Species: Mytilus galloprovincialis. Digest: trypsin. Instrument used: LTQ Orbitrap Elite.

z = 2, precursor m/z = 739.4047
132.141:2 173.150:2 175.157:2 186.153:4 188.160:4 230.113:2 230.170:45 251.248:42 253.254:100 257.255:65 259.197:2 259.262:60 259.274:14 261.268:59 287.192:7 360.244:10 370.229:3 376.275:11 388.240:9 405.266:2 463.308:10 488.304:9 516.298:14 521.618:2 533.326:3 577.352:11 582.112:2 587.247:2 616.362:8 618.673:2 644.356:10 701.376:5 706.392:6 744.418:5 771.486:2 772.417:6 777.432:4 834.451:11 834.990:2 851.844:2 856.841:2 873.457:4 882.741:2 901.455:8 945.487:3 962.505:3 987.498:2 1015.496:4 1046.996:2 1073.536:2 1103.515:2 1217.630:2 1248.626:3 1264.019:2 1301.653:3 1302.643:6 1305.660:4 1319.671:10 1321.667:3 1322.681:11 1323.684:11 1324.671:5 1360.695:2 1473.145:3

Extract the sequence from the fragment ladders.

Precursor m/z = 739.4047, charge = 2+, neutral mass = 1476.795 Da.

Reading from the C-terminal end, the y series starts at water plus a proton (19.018):
y1 376.275: +357.257 = K(+229.16)
y2 463.308: +87.033 = S
y3 577.352: +114.044 = N
y4 706.392: +129.040 = E
y5 777.432: +71.040 = A
y6 834.451: +57.019 = G
y7 962.505: +128.054 = Q
MH+ minus the last y ion: 515.30 = an open gap

With a proton (1.007) as the starting point, the b ladder from the N-terminus reads:
b1 287.192: +286.185 = G with the terminal +229.16
b2 388.240: +101.048 = T
b3 516.298: +128.058 = Q
b4 644.356: +128.058 = Q
b5 701.376: +57.020 = G
b6 772.417: +71.041 = A
b7 901.455: +129.038 = E
b8 1015.496: +114.041 = N
Going from the last b ion to the whole peptide (MH+ minus water): 444.30 = possibly K(+229.16) + S

This spectrum was matched to (tmt)-GTQQGAENSK(tmt), which has a computed mass of 1476.794 Da.

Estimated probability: 99%
Ion assignments: 376.275 [y1], 463.308 [y2], 577.352 [y3], 706.392 [y4], 777.432 [y5], 834.451 [y6], 962.505 [y7], 287.192 [b1], 388.240 [b2], 516.298 [b3], 644.356 [b4], 701.376 [b5], 772.417 [b6], 901.455 [b7], 1015.496 [b8], 945.487 [y7-NH3], 1073.536 [y8-NH3], 370.229 [b2-H2O], 259.197 [a1], 360.244 [a2], 488.304 [a3], 616.362 [a4], 744.418 [a6], 873.457 [a7], 230.170 [intact tag]